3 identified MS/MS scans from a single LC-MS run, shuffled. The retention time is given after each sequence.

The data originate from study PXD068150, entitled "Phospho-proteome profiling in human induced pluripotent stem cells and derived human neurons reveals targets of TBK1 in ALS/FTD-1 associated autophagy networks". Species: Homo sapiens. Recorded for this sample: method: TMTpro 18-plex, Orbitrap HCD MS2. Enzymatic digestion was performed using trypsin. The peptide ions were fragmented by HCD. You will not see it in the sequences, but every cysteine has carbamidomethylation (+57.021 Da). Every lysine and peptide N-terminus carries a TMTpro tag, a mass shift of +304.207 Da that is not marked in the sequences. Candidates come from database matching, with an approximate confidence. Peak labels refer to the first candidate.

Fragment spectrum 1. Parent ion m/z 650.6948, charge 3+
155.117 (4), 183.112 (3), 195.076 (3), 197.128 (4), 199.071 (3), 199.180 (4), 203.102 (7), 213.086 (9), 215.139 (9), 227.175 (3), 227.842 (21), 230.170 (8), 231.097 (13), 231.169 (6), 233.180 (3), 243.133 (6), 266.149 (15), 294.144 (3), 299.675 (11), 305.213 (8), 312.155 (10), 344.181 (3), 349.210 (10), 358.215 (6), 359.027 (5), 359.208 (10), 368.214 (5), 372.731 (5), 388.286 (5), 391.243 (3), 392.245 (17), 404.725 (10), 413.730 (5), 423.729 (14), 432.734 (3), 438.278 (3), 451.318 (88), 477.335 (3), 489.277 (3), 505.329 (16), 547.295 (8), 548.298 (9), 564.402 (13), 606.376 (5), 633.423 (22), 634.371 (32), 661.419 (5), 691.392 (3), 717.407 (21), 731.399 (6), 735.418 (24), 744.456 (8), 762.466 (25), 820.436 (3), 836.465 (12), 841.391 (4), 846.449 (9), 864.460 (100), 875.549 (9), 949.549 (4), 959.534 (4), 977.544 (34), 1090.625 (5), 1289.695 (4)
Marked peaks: y1 at 451.318, y2 at 564.402, y3 at 731.399, b1 at 392.245, b2 at 505.329, b3 at 634.371, b4 at 735.418, b5 at 864.460, b6 at 977.544, b7 at 1090.625, y3-H3PO4 at 633.423, y4-H3PO4 at 762.466, y5-H3PO4 at 875.549, y5-H3PO4²⁺ at 438.278, b4-H2O at 717.407, b5-H2O at 846.449, b6-H2O at 959.534, a2 at 477.335, a3 at 606.376, a5 at 836.465, a6 at 949.549, internal-IL-CO at 199.180, internal-ET-CO at 203.102, internal-ET-H2O at 213.086, internal-LE-CO at 215.139, internal-IL at 227.175, internal-ET at 231.097, internal-LE at 243.133, internal-LET at 344.181, cleaved tag at 305.213
Peptide candidates:
1. SLETEILES(ph)LK [near certain]
Eluted at 197.2 min

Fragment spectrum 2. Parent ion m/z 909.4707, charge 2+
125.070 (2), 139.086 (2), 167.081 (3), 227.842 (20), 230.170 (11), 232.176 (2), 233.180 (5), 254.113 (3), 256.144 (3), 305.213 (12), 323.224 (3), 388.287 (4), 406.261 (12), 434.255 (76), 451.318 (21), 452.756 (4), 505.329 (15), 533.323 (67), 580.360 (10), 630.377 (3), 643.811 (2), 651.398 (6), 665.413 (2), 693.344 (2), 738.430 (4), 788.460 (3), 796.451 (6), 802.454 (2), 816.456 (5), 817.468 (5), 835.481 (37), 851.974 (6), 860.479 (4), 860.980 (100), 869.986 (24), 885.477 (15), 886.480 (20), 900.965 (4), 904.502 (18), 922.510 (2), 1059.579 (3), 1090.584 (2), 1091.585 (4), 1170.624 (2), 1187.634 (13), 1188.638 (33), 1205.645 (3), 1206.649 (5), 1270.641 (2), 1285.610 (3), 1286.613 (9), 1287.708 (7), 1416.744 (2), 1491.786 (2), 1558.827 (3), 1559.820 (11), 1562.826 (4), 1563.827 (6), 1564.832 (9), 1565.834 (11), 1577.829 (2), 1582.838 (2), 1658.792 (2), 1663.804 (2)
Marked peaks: y1 at 451.318, y2 at 580.360, y3 at 651.398, y4 at 738.430, y5 at 835.481, y8 at 1285.610, b1 at 434.255, b2 at 533.323, b3 at 630.377, b4 at 816.456, y5-H2O at 817.468, y6-H3PO4 at 904.502, y6-H3PO4²⁺ at 452.756, y7-H3PO4 at 1090.584, y8-H3PO4 at 1187.634, b5-H3PO4 at 885.477, a1 at 406.261, a2 at 505.329, a4 at 788.460, p-H3PO4²⁺ at 860.479, cleaved tag at 305.213
Peptide candidates:
1. EVPWS(ph)PSAEK [near certain]
Eluted at 159.5 min

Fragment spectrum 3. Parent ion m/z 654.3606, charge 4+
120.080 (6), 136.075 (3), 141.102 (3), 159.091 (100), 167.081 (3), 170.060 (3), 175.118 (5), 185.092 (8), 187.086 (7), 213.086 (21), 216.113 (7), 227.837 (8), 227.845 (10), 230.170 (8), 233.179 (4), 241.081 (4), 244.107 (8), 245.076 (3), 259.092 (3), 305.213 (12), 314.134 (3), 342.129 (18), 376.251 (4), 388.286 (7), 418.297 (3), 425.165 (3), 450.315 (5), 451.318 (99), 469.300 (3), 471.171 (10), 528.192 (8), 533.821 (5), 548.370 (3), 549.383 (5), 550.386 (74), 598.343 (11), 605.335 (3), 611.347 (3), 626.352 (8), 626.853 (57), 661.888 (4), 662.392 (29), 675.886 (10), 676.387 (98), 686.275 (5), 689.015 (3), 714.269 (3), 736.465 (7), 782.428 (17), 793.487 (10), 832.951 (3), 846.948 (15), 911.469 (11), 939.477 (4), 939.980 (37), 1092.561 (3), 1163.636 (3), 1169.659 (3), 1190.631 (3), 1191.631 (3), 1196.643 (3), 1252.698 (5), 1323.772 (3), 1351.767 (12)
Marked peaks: y1 at 451.318, y2 at 550.386, y3 at 736.465, y4 at 793.487, b1 at 376.251, b3²⁺ at 469.300, b4²⁺ at 533.821, b5²⁺ at 598.343, b6 at 1252.698, b6²⁺ at 626.853, b7 at 1351.767, b7²⁺ at 676.387, b9²⁺ at 782.428, b10²⁺ at 846.948, b11²⁺ at 911.469, b12²⁺ at 939.980, a7 at 1323.772, internal-PD-CO at 185.092, internal-PD at 213.086, internal-GW-CO at 216.113, internal-EE-H2O at 241.081, internal-GW at 244.107, internal-DE at 245.076, internal-EE at 259.092, internal-PDE at 342.129, internal-PDEE at 471.171, internal-PDEEG at 528.192, internal-PDEEGW at 714.269, imm W at 159.091, cleaved tag at 305.213
Peptide candidates:
1. AKEEEGVPDEEGWVK [near certain]
Eluted at 135.6 min